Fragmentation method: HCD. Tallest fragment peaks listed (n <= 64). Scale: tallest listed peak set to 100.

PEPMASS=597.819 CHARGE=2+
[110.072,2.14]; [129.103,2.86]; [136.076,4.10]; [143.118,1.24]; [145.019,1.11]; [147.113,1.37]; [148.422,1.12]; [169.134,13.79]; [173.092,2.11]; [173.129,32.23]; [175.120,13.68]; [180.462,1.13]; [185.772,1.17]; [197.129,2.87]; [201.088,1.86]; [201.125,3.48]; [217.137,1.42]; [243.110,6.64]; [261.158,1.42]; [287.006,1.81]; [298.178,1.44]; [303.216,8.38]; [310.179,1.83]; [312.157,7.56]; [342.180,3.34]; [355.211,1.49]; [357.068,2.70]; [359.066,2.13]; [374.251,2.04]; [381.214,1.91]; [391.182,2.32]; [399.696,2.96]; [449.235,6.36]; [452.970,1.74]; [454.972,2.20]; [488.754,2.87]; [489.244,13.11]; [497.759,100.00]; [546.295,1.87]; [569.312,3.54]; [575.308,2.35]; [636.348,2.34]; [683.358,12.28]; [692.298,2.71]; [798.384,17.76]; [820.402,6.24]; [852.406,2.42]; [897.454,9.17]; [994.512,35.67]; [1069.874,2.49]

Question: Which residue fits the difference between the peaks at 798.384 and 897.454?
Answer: Observed difference: 99.070. Matching residue: valine (V). Residue mass: 99.068.

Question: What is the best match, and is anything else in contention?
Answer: SLPVDNHEKR, 99%

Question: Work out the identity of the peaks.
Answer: immonium H = 110.072, PV-CO internal = 169.134, a2 = 173.129, y1 = 175.120, PV internal = 197.129, b2 = 201.125, b3 = 298.178, y2 = 303.216, PVD internal = 312.157, y5^2+ = 342.180, y6-NH3^2+ = 391.182, y6^2+ = 399.696, y7^2+ = 449.235, y8-H2O^2+ = 488.754, y8-NH3^2+ = 489.244, y8^2+ = 497.759, y4 = 569.312, y5 = 683.358, PVDNHE internal = 692.298, y6 = 798.384, y7 = 897.454, y8 = 994.512

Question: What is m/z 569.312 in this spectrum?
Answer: That peak, m/z 569.312, is y4: the last 4 residues (HEKR), charge 1+.

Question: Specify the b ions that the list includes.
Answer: b2 and b3.

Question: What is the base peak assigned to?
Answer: m/z 497.759: y8^2+, the last 8 residues (PVDNHEKR), charge 2+.